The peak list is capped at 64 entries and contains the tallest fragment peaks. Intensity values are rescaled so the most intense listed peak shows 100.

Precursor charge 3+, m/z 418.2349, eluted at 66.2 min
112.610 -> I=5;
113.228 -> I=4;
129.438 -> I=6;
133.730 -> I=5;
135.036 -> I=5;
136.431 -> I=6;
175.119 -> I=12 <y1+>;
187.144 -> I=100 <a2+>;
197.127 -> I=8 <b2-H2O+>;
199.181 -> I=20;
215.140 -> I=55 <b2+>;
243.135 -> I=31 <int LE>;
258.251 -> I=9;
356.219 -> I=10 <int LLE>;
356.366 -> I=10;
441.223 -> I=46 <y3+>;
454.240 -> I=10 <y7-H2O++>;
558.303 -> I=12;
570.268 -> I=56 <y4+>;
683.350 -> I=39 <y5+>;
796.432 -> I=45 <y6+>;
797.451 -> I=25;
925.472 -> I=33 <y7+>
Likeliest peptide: TLLELIEHER
Probability correct: 0.99
Modified residues: none
Monoisotopic mass: 1251.6823 Da
Precursor mass error: +0.5 ppm
Explained intensity: 81%
Residues whose order the peaks leave open: T1-L2, H8-E9

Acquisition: The sample was obtained from Staphylococcus aureus. Digestion: trypsin. Spectra were acquired on Orbitrap Fusion Lumos.